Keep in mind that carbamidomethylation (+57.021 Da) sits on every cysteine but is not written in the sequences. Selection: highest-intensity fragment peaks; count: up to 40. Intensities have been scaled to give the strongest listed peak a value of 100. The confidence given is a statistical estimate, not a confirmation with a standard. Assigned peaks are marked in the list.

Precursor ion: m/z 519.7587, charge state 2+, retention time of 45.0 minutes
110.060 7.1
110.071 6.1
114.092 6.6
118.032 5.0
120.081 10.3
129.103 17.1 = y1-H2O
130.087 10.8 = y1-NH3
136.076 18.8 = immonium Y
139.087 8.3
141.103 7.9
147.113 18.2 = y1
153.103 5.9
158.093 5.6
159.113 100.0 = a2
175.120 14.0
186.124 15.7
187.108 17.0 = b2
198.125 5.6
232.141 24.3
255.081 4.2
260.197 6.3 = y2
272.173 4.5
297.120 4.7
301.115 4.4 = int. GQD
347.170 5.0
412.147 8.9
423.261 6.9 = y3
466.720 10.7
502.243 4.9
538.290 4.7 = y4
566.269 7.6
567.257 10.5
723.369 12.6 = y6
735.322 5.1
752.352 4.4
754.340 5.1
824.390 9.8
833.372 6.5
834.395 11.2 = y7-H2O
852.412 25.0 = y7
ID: SVEGQDYLK 99%
Modified residues: none; Molecular formula: C45H71N11O17; Matched intensity: 54%; Organism: Bombyx mori; Precursor neutral mass: 1037.503 Da; Residues whose order the peaks leave open: S1-V2, G4-Q5

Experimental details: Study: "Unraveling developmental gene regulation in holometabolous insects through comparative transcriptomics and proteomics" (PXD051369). Material from Bombyx mori was analysed. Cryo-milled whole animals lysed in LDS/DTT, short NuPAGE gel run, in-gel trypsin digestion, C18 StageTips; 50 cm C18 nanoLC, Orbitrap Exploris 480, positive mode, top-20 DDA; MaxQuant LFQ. Sample conditions: material: whole animal; time: pupa, day 3 post-pupation; stage: pupa. The proteins had been digested by trypsin. Fragmentation was carried out by HCD, with Orbitrap Exploris 480 as the instrument.